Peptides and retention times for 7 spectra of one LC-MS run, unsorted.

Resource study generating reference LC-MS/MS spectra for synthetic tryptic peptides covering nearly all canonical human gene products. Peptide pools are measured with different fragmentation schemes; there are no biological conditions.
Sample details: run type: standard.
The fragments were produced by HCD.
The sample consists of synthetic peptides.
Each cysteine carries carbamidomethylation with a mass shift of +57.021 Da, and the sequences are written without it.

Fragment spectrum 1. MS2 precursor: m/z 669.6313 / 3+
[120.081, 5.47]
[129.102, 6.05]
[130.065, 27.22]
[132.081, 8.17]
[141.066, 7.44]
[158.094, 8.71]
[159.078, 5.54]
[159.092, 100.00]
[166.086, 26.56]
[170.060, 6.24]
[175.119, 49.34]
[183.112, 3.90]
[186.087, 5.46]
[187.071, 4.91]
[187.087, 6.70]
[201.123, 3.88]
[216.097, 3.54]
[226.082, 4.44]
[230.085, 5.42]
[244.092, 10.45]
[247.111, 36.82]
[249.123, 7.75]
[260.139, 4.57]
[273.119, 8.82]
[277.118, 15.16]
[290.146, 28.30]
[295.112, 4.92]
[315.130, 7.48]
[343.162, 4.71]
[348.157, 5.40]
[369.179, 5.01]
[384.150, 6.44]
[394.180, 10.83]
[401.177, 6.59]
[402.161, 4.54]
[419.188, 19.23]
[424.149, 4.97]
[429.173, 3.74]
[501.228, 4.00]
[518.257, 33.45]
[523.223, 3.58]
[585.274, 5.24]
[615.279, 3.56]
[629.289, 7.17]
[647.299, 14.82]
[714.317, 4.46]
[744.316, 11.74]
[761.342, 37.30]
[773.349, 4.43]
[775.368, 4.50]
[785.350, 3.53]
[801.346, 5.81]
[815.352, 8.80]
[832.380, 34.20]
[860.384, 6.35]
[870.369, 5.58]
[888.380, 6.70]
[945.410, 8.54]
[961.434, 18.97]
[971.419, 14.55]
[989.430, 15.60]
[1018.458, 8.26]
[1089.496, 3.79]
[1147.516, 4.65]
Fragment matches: 158.094 (y1-NH3) | 159.078 (a2) | 159.092 (immonium W) | 175.119 (y1) | 186.087 (int. AN) | 187.071 (b2) | 216.097 (int. NE-CO) | 226.082 (int. NE-H2O) | 244.092 (int. NE) | 273.119 (a3) | 290.146 (y2) | 315.130 (int. ANE) | 343.162 (int. NEV) | 401.177 (b7++) | 402.161 (y3-NH3) | 419.188 (y3) | 429.173 (b4) | 501.228 (y4-NH3) | 518.257 (y4) | 585.274 (b5) | 629.289 (y5-H2O) | 647.299 (y5) | 714.317 (b6) | 744.316 (y6-NH3) | 761.342 (y6) | 773.349 (a7) | 801.346 (b7) | 815.352 (y7-NH3) | 832.380 (y7) | 860.384 (a8) | 870.369 (b8-H2O) | 888.380 (b8) | 961.434 (a9) | 971.419 (b9-H2O) | 989.430 (b9) | 1018.458 (y8)
Proposed peptides:
1. ADNQRESSTWANEVEDR	0.99
Retention time: 26.3 min

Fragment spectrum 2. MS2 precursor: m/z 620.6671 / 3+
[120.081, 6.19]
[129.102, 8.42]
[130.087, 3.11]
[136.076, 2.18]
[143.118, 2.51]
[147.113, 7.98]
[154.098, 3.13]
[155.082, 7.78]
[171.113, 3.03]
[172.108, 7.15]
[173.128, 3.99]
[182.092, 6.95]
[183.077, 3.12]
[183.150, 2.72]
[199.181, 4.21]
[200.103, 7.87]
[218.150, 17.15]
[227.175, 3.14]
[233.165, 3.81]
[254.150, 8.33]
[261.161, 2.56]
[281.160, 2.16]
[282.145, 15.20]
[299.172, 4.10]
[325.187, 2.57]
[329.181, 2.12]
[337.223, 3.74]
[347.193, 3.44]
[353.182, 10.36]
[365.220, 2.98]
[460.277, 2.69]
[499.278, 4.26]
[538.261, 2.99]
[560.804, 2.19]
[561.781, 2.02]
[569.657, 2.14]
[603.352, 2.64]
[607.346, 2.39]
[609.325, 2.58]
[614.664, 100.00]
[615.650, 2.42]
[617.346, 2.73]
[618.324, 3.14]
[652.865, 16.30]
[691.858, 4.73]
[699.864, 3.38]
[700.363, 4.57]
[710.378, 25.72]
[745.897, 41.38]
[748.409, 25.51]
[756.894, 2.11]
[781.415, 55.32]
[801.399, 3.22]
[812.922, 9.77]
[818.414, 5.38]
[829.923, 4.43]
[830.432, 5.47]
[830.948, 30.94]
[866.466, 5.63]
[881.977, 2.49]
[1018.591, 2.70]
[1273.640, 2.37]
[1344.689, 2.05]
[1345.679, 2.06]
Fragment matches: 120.081 (immonium F) | 129.102 (y1-H2O) | 130.087 (y1-NH3) | 143.118 (int. AV-CO) | 147.113 (y1) | 171.113 (int. AV) | 172.108 (a2) | 182.092 (b2-H2O) | 183.077 (b2-NH3) | 200.103 (b2) | 218.150 (y2) | 233.165 (int. LF-CO) | 261.161 (int. LF) | 281.160 (b3-H2O) | 282.145 (b3-NH3) | 299.172 (b3) | 329.181 (y3-H2O) | 347.193 (y3) | 353.182 (b4-NH3) | 460.277 (y4) | 538.261 (b6-H2O) | 560.804 (y9++) | 561.781 (b11-H2O++) | 607.346 (y5) | 614.664 (parent-H2O+++) | 617.346 (y10++) | 618.324 (b12-H2O++) | 652.865 (y11++) | 691.858 (b13-H2O++) | 710.378 (y12++) | 745.897 (y13++) | 781.415 (y14++) | 812.922 (b15-H2O++) | 830.948 (y15++) | 866.466 (y16++)
Proposed peptides:
1. QAVAADALERDLFLEAK	0.99
Retention time: 45.7 min

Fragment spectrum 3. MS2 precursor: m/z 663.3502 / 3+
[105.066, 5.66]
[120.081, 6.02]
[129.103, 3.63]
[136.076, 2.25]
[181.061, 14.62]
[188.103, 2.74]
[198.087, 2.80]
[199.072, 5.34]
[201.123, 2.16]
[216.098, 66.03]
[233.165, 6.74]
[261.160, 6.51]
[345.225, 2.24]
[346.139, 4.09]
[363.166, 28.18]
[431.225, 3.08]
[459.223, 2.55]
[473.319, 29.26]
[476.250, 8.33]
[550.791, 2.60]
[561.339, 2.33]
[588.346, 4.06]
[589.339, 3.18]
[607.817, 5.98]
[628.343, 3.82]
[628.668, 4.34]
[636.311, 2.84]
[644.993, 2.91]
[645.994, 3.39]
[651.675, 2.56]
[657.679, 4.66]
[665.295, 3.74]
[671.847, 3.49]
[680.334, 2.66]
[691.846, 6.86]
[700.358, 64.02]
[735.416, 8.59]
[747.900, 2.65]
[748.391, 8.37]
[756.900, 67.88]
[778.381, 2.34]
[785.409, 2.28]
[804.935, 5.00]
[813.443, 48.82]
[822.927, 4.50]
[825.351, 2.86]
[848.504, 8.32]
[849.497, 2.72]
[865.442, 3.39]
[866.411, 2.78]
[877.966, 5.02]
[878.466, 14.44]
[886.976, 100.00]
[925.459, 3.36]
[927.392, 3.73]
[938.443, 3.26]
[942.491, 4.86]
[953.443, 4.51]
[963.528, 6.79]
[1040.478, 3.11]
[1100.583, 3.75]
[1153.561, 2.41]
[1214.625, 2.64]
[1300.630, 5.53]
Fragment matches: 120.081 (immonium F) | 129.103 (y1-H2O) | 188.103 (a2) | 198.087 (b2-H2O) | 199.072 (b2-NH3) | 216.098 (b2) | 233.165 (int. FL-CO) | 261.160 (int. FL) | 346.139 (b3-NH3) | 363.166 (b3) | 459.223 (b4-NH3) | 473.319 (y4) | 476.250 (b4) | 550.791 (y9++) | 561.339 (a5) | 588.346 (y5) | 589.339 (b5) | 607.817 (y10++) | 628.343 (b6-H2O) | 657.679 (parent-NH3+++) | 671.847 (y11++) | 691.846 (b12-H2O++) | 700.358 (y12++) | 735.416 (y6) | 747.900 (y13-H2O++) | 748.391 (y13-NH3++) | 756.900 (y13++) | 804.935 (y14-NH3++) | 813.443 (y14++) | 848.504 (y7) | 877.966 (y15-H2O++) | 878.466 (y15-NH3++) | 886.976 (y15++) | 942.491 (y16-NH3++) | 963.528 (y8) | 1100.583 (y9) | 1214.625 (y10)
Proposed peptides:
1. SQFLLGQNHDIFDLRGK	0.99
Retention time: 42.1 min

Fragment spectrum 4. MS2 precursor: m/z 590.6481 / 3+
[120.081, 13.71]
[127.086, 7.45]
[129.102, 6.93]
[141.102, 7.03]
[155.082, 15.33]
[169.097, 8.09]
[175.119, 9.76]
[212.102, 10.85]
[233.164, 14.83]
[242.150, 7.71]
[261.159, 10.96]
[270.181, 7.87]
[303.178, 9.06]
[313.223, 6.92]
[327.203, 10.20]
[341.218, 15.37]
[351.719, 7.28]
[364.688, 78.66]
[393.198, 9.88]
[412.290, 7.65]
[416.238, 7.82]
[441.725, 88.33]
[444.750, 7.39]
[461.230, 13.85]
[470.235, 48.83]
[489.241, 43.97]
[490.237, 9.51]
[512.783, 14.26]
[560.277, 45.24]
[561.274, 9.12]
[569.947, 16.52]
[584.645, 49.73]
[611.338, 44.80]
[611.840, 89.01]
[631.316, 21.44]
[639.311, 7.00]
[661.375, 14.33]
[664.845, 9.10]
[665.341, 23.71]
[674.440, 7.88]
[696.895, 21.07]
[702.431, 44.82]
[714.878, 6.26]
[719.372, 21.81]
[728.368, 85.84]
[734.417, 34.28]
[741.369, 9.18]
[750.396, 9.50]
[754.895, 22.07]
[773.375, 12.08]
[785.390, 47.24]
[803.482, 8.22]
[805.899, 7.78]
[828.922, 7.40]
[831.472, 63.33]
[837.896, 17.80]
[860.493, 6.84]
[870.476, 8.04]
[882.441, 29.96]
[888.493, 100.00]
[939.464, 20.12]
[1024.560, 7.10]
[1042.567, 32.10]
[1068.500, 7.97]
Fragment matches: 120.081 (immonium F) | 127.086 (b2-NH3++) | 141.102 (int. PA-CO) | 155.082 (int. GP) | 169.097 (int. PA) | 175.119 (y1) | 212.102 (int. GPG) | 233.164 (int. FL-CO) | 261.159 (int. FL) | 303.178 (y2) | 351.719 (b6++) | 364.688 (y7++) | 393.198 (y8++) | 416.238 (b7++) | 441.725 (y9++) | 444.750 (b8++) | 461.230 (y10-H2O++) | 470.235 (y10++) | 489.241 (y4) | 512.783 (b10-H2O++) | 560.277 (y5) | 584.645 (parent-H2O+++) | 631.316 (y6) | 702.431 (b6) | 728.368 (y7) | 785.390 (y8) | 803.482 (a7) | 831.472 (b7) | 860.493 (a8) | 870.476 (b8-H2O) | 882.441 (y9) | 888.493 (b8) | 939.464 (y10) | 1024.560 (b10-H2O) | 1042.567 (b10) | 1068.500 (y11)
Proposed peptides:
1. RLTAFLEGPGPAAGEQR	0.99
Retention time: 34.7 min

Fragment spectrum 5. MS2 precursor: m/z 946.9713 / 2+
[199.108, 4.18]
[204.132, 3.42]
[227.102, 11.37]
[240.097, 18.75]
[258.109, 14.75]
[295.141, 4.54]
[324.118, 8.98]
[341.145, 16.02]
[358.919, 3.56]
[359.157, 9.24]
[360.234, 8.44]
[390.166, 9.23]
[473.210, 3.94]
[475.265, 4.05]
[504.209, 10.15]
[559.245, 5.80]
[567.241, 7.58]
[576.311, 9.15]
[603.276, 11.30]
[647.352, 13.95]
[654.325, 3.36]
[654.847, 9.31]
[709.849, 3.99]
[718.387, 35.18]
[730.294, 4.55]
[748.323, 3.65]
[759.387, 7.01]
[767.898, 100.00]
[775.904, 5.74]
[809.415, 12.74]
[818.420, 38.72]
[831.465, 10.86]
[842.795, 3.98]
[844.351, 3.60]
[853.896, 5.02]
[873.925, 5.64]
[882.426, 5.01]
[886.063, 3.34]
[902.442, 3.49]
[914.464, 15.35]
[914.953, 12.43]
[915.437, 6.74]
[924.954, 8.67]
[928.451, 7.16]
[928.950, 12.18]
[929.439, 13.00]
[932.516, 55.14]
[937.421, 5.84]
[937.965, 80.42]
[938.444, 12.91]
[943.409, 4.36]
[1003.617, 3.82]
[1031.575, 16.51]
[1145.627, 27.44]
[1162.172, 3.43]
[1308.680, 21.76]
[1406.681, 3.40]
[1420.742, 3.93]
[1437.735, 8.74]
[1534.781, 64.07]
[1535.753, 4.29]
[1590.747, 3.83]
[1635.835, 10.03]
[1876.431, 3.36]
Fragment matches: 199.108 (int. TP) | 204.132 (y2) | 227.102 (int. PE) | 240.097 (b2-H2O) | 258.109 (b2) | 341.145 (b3-H2O) | 359.157 (b3) | 360.234 (y3) | 390.166 (int. PEY) | 475.265 (y4) | 504.209 (int. PEYN) | 567.241 (b5-H2O) | 576.311 (y5) | 603.276 (int. PEYNV) | 647.352 (y6) | 654.847 (y12++) | 718.387 (y7) | 730.294 (b6-H2O) | 748.323 (b6) | 759.387 (y14-NH3++) | 767.898 (y14++) | 809.415 (y15-H2O++) | 818.420 (y15++) | 831.465 (y8) | 844.351 (b7-H2O) | 873.925 (b16++) | 932.516 (y9) | 937.965 (parent-H2O++) | 938.444 (parent-NH3++) | 943.409 (b8-H2O) | 1031.575 (y10) | 1145.627 (y11) | 1308.680 (y12) | 1437.735 (y13) | 1534.781 (y14) | 1635.835 (y15)
Proposed peptides:
1. EQTPEYNVTIAATDRGK	0.99
Retention time: 27.8 min

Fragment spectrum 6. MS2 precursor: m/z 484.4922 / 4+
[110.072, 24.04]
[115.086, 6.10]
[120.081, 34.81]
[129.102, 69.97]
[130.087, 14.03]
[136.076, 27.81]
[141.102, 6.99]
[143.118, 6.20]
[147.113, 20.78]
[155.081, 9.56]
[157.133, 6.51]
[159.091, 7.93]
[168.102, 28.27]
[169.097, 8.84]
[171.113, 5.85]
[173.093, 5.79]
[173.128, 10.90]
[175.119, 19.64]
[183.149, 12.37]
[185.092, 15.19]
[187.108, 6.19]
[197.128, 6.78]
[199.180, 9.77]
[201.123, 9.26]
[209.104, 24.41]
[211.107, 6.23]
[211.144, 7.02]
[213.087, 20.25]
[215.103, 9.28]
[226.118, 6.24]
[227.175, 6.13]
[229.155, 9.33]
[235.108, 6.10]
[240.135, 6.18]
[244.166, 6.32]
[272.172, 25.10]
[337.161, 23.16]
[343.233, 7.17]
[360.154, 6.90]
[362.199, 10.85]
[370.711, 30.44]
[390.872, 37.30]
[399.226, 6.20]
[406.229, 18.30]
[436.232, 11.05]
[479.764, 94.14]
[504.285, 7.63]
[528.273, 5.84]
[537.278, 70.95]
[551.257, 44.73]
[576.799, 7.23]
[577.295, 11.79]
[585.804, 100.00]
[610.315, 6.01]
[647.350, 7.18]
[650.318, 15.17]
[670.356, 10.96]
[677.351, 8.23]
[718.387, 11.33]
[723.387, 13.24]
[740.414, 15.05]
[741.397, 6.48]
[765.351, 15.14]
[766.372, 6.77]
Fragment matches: 110.072 (immonium H) | 120.081 (immonium F) | 141.102 (int. AP-CO) | 169.097 (int. AP) | 175.119 (y1) | 185.092 (int. DP-CO) | 187.108 (int. VD-CO) | 209.104 (b2) | 213.087 (int. DP) | 215.103 (int. VD) | 226.118 (int. PQ) | 272.172 (y2) | 337.161 (b3) | 360.154 (int. PDF) | 362.199 (y6-NH3++) | 370.711 (y6++) | 390.872 (y10+++) | 406.229 (y7++) | 436.232 (b4) | 479.764 (y8++) | 528.273 (y9-H2O++) | 537.278 (y9++) | 551.257 (b5) | 576.799 (y10-H2O++) | 577.295 (y10-NH3++) | 585.804 (y10++) | 723.387 (y6-NH3) | 740.414 (y6) | 765.351 (b7)
Proposed peptides:
1. AHQVDVDPDFAPQSRPR	0.99
Retention time: 25.3 min

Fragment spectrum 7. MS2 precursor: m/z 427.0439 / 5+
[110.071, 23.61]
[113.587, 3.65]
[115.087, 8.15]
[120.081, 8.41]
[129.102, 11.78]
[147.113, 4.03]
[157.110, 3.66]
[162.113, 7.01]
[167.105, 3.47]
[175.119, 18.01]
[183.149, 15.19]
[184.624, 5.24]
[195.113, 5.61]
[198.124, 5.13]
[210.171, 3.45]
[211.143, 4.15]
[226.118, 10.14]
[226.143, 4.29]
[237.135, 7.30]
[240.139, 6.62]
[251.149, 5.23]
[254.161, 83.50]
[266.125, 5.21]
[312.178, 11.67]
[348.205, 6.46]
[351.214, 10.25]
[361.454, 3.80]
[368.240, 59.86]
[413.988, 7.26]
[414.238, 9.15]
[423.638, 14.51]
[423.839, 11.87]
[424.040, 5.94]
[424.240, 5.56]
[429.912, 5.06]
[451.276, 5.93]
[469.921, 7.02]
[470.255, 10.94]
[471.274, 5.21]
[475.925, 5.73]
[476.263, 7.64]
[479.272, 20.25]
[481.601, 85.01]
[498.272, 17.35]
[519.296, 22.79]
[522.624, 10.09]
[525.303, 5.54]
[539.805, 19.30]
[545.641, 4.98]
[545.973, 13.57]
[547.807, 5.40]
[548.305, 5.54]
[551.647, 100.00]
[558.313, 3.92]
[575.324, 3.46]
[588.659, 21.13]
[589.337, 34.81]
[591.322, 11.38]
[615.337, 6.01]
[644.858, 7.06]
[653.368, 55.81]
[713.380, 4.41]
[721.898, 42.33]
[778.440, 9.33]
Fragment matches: 110.071 (immonium H) | 120.081 (immonium F) | 157.110 (y1-H2O) | 167.105 (b3-H2O++) | 175.119 (y1) | 183.149 (int. PL-CO) | 195.113 (int. PP) | 198.124 (int. PQ-CO) | 211.143 (int. PL) | 226.118 (int. PQ) | 237.135 (b2-NH3) | 240.139 (b4++) | 251.149 (int. LH) | 254.161 (b2) | 266.125 (int. HQ) | 312.178 (y2) | 348.205 (int. PLH) | 351.214 (b3) | 423.638 (parent-NH3^5) | 423.839 (parent-NH3^5 iso1) | 424.040 (parent-NH3^5 iso2) | 424.240 (parent-NH3^5 iso3) | 451.276 (a4) | 471.274 (y7++) | 476.263 (int. QPLH) | 479.272 (b4) | 481.601 (y11+++) | 519.296 (y12+++) | 525.303 (b13+++) | 539.805 (y8++) | 551.647 (y13+++) | 558.313 (y4) | 589.337 (y9++) | 644.858 (y10-NH3++) | 653.368 (y10++) | 713.380 (y11-NH3++) | 721.898 (y11++) | 778.440 (y12++)
Proposed peptides:
1. RPPQPLHQVHRVQFVHR	0.99
Retention time: 19.2 min